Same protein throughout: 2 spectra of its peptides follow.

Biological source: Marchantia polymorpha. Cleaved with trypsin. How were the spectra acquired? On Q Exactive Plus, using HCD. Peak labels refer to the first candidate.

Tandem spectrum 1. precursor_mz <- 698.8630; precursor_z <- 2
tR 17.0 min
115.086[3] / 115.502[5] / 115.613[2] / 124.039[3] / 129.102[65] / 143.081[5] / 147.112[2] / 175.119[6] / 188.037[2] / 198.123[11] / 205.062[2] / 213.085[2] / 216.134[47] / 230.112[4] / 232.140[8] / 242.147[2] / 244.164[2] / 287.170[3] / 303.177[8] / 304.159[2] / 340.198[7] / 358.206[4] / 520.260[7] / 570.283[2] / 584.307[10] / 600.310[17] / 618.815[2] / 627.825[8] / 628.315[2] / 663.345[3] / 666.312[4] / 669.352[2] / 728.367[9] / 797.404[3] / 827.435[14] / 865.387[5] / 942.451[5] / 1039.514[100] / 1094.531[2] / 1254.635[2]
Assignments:
y1 175.119
y2 303.177
y5 600.310
y6 728.367
y7 827.435
y8 942.451
y9 1039.514
y9++ 520.260
y10++ 584.307
y11 1254.635
y11++ 627.825
y12++ 663.345
b2 143.081
b3 230.112
b4 358.206
b6 570.283
b7 669.352
b8 797.404
b11 1094.531
y11-H2O++ 618.815
b4-H2O 340.198
a2 115.086
int. SK-H2O 198.123
int. PD 213.085
int. SK 216.134
int. ASK 287.170
Ranking:
- AASKPDVQPAEQR (confidence 99%)

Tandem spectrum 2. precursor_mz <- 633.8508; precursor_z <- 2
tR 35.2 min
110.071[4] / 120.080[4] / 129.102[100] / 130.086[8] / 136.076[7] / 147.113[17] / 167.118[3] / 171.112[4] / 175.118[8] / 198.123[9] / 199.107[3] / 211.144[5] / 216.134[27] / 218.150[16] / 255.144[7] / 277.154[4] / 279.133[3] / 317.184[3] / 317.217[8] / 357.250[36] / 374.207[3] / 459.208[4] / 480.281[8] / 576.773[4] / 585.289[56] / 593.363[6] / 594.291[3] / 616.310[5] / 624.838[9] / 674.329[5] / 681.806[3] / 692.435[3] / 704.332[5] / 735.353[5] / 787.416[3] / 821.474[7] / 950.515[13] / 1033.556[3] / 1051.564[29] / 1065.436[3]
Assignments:
y1 147.113
y2 218.150
y3 317.217
y4 480.281
y5 593.363
y6 692.435
y7 821.474
y8 950.515
y9 1051.564
b2 216.134
b3 317.184
b6 674.329
b7 787.416
y1-H2O 129.102
y1-NH3 130.086
y9-H2O 1033.556
b2-H2O 198.123
b2-NH3 199.107
b5-H2O++ 279.133
parent-H2O++ 624.838
int. VA 171.112
int. IY 277.154
int. TEEV 459.208
imm Y 136.076
Ranking:
- SKTEEVIYVAK (confidence 99%)

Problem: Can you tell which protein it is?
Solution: Pectinesterase (AXG93_1154s1860, A0A176WRJ2).

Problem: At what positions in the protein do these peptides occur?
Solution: AASKPDVQPAEQR (87-99), SKTEEVIYVAK (105-115).

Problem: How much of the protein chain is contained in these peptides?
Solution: 6% (24 of 413 residues).